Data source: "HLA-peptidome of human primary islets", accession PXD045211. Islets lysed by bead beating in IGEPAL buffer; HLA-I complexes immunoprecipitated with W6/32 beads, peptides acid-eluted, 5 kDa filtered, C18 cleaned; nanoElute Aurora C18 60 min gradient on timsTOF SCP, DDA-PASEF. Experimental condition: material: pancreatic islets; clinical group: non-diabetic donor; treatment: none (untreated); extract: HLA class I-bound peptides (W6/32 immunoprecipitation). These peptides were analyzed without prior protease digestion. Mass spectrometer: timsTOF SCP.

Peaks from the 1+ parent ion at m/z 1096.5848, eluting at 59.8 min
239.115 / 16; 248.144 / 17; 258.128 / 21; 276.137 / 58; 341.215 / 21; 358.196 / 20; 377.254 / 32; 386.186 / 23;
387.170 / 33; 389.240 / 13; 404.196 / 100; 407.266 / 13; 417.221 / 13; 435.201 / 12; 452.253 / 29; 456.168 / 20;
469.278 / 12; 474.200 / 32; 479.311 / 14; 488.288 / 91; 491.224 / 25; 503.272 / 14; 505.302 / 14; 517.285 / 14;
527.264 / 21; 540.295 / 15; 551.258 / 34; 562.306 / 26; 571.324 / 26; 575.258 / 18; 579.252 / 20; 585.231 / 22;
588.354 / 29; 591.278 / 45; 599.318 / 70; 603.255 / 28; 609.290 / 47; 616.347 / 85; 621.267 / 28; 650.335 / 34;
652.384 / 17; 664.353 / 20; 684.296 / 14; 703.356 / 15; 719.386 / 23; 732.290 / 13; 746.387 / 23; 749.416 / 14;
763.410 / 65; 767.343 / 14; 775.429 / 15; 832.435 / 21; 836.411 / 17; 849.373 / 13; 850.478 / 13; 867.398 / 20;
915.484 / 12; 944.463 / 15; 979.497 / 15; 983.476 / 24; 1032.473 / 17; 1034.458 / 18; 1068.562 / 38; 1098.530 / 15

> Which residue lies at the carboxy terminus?
V, valine.

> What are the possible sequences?
  VLFQQFSEV (0.99)

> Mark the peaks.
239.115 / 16 [none]; 248.144 / 17 [none]; 258.128 / 21 [none]; 276.137 / 58 [none]; 341.215 / 21 [none]; 358.196 / 20 [none]; 377.254 / 32 [none]; 386.186 / 23 [none];
387.170 / 33 [none]; 389.240 / 13 [none]; 404.196 / 100 [int. FQQ]; 407.266 / 13 [none]; 417.221 / 13 [none]; 435.201 / 12 [none]; 452.253 / 29 [none]; 456.168 / 20 [none];
469.278 / 12 [none]; 474.200 / 32 [none]; 479.311 / 14 [none]; 488.288 / 91 [b4]; 491.224 / 25 [int. QQFS]; 503.272 / 14 [none]; 505.302 / 14 [none]; 517.285 / 14 [int. LFQQ];
527.264 / 21 [none]; 540.295 / 15 [none]; 551.258 / 34 [int. FQQF]; 562.306 / 26 [none]; 571.324 / 26 [none]; 575.258 / 18 [none]; 579.252 / 20 [none]; 585.231 / 22 [none];
588.354 / 29 [a5]; 591.278 / 45 [y5-H2O]; 599.318 / 70 [b5-NH3]; 603.255 / 28 [none]; 609.290 / 47 [y5]; 616.347 / 85 [b5]; 621.267 / 28 [none]; 650.335 / 34 [none];
652.384 / 17 [none]; 664.353 / 20 [none]; 684.296 / 14 [none]; 703.356 / 15 [none]; 719.386 / 23 [none]; 732.290 / 13 [none]; 746.387 / 23 [b6-NH3]; 749.416 / 14 [none];
763.410 / 65 [b6]; 767.343 / 14 [none]; 775.429 / 15 [none]; 832.435 / 21 [b7-H2O]; 836.411 / 17 [none]; 849.373 / 13 [none]; 850.478 / 13 [none]; 867.398 / 20 [y7-NH3];
915.484 / 12 [none]; 944.463 / 15 [none]; 979.497 / 15 [b8]; 983.476 / 24 [none]; 1032.473 / 17 [none]; 1034.458 / 18 [none]; 1068.562 / 38 [none]; 1098.530 / 15 [none]